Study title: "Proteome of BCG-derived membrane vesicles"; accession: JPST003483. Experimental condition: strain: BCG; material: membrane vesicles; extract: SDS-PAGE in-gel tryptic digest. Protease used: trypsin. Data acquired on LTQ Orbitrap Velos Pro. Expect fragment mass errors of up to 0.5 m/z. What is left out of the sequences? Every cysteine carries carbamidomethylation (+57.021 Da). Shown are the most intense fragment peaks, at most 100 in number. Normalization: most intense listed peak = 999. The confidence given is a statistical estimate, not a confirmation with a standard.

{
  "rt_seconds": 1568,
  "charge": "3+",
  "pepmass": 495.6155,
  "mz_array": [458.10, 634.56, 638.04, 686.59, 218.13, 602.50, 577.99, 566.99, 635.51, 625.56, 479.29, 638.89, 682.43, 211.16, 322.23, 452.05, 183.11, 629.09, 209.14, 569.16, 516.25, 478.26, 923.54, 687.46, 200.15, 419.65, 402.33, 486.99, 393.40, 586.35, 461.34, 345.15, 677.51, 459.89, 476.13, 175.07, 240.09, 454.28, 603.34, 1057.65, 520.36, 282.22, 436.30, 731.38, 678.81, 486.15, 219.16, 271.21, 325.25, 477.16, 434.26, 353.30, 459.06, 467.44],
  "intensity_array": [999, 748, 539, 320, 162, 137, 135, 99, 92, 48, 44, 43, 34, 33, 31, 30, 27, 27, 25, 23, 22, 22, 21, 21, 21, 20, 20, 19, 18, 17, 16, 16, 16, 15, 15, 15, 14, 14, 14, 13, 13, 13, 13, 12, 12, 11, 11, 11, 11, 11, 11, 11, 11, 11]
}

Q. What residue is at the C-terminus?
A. Lysine (K).

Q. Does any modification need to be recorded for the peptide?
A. No reportable modification.

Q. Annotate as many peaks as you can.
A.
ion	m/z
y2 +AK	218.13
y7^2	402.33
y9^2 +ID	516.25
y10^2 +T	566.99
y11^2 +A	602.50
y12^2 +A	638.04
y13^2 +P	686.59
y13^3	458.10
b2 +LP	211.16
b7	682.43
b9 +QL	923.54
b12^2 +KTD	634.56
y2-H2O	200.15
y12-H2O^2	629.09
b12-H2O^2	625.56
a2	183.11

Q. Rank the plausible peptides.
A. LPAATIDQLKTDAK
Certainty: firm, 99%

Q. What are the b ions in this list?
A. b2, b7, b9 and b12.